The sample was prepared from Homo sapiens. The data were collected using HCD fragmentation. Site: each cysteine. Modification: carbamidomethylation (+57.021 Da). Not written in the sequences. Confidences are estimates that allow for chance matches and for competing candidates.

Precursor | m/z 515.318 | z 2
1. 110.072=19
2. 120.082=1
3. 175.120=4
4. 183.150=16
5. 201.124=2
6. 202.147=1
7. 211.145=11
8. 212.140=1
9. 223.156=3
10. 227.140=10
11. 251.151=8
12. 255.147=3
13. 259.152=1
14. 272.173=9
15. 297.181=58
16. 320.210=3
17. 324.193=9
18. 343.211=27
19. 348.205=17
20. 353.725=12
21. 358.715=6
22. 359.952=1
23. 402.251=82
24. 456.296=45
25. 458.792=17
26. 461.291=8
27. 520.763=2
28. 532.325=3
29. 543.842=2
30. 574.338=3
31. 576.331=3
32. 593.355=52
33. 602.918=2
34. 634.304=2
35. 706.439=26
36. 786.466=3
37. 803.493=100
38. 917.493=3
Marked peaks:
y1 175.120
y2 272.173
y3 343.211
y4 456.296
y5 593.355
y5^2 297.181
y6 706.439
y6^2 353.725
y7 803.493
y7^2 402.251
y8^2 458.792
b2 227.140
b3 324.193
b5 574.338
y2-17 255.147
y5-17 576.331
y7-17 786.466
int(LP-28) 183.150
int(LP) 211.145
int(LH-28) 223.156
int(LH) 251.151
int(PLH) 348.205
int(LPLH) 461.291
int(PLHIA) 532.325
imm(H) 110.072
Call: [Acetyl]-ALPLHIAPR
Chance of being right: 0.99
Elemental formula: C48H80N14O11 | Calculated mass: 1028.6131 Da | Matched intensity: 95% | Backbone bonds with an ion: 8 of 8 | Neutral mass: 1028.621 Da | Residues the ladder does not order: none